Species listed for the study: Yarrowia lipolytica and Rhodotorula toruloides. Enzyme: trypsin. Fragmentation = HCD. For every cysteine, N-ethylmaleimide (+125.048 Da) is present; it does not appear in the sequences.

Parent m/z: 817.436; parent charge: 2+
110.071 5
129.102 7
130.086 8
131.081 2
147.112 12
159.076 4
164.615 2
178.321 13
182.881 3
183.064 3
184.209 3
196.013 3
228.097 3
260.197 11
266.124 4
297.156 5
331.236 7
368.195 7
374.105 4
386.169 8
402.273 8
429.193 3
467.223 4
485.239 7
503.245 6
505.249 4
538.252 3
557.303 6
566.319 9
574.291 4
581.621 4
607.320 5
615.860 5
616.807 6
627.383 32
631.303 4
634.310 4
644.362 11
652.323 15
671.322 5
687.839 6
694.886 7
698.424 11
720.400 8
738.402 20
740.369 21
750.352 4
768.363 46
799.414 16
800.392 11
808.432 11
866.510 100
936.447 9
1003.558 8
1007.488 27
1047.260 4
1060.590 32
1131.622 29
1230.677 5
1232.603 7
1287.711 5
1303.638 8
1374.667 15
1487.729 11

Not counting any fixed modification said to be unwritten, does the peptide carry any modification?
No reportable modification.

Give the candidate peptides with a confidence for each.
1. SASTGVAGHPAAPGAAALK, probability 0.99

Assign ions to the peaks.
y10 866.510
b9 768.363
y12 1060.590
y7 627.383
y13 1131.622
b12 1007.488
a9 740.369
y17^2 738.402
b17 1374.667
b16^2 652.323
y1 147.112
precursor-H2O^2 808.432
y8 698.424
y2 260.197
y15^2 644.362
b11 936.447
y13^2 566.319
y4 402.273
y11 1003.558
b5-H2O 386.169
y1-NH3 130.086
b16 1303.638
y16^2 694.886
b15 1232.603
b6-H2O 485.239
y1-H2O 129.102
y3 331.236
int(PGAAA) 368.195
b6 503.245
b15^2 616.807
b17^2 687.839
y14 1230.677
imm(H) 110.071
y15 1287.711
int(AAPG) 297.156
y14^2 615.860
b9-H2O 750.352
b8 631.303
b7 574.291
int(AGH) 266.124
b2 159.076
b3-H2O 228.097
a2 131.081

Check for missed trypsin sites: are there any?
No missed cleavages.

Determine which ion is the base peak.
m/z 866.510, ion y10, the last 10 residues (PAAPGAAALK), charge 1+.